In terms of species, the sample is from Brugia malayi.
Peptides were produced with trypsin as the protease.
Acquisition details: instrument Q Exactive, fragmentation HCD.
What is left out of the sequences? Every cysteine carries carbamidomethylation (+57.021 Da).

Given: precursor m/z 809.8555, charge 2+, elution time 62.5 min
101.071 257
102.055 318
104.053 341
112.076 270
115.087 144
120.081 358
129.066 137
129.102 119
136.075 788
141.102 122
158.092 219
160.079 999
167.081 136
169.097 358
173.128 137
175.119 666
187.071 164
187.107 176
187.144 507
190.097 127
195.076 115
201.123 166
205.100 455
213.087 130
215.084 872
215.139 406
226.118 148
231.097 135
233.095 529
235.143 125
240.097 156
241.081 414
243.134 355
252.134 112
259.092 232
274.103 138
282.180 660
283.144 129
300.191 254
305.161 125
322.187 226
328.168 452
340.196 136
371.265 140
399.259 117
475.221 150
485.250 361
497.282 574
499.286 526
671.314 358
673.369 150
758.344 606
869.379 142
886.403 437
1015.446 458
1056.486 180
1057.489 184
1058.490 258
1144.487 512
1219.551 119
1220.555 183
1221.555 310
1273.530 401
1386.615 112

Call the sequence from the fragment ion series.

The precursor has m/z 809.8555 and charge 2+, which gives a neutral mass of 1617.696 Da.

y series, C-terminal end first, starting from the mass of water plus a proton (19.018):
y1 175.119: +156.101 = R
y2 322.187: +147.068 = F
y3 485.250: +163.063 = Y
y(n) 671.314: +186.064 = a gap consistent with W, or A + D, or E + G
y(n) 758.344: +87.030 = S
y(n) 886.403: +128.059 = Q
y(n) 1015.446: +129.043 = E
y(n) 1144.487: +129.041 = E
y(n) 1273.530: +129.043 = E
y(n) 1386.615: +113.085 = L/I
Difference between MH+ and the last y ion: 232.09 = a gap consistent with M + T

b ions in order from the N-terminus, measured from a proton (1.007):
b2 233.095: +232.088 = a gap consistent with M + T
b4 475.221: +242.126 = a gap consistent with E + L/I, or K + N

These singly charged ions give only part of the sequence: [232.088]LEEEQS[186.064]YFR. Each L may be isoleucine.

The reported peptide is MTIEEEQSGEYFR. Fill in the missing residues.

232.088 = MT (calculated 232.088)
186.064 = GE (calculated 186.064)
Whole peptide: calculated 1617.698 Da, measured 1617.696.

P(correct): 0.99
Fragment assignments:
ion	m/z
y1 +R	175.119
y2 +F	322.187
y3 +Y	485.250
y5 +GE	671.314
y6 +S	758.344
y7 +Q	886.403
y8 +E	1015.446
y9 +E	1144.487
y10 +E	1273.530
y11 +I	1386.615
b2 +MT	233.095
b4 +IE	475.221
y1-17	158.092
y2-17	305.161
y7-17	869.379
b2-18	215.084
b3-18	328.168
a2	205.100
int. GE	187.071
int. TI-28	187.144
int. TI	215.139
int. EE-28	231.097
int. EE-18	241.081
int. IE	243.134
int. EE	259.092
int. SGE	274.103
imm Q	101.071
imm E	102.055
imm M	104.053
imm F	120.081
imm Y	136.075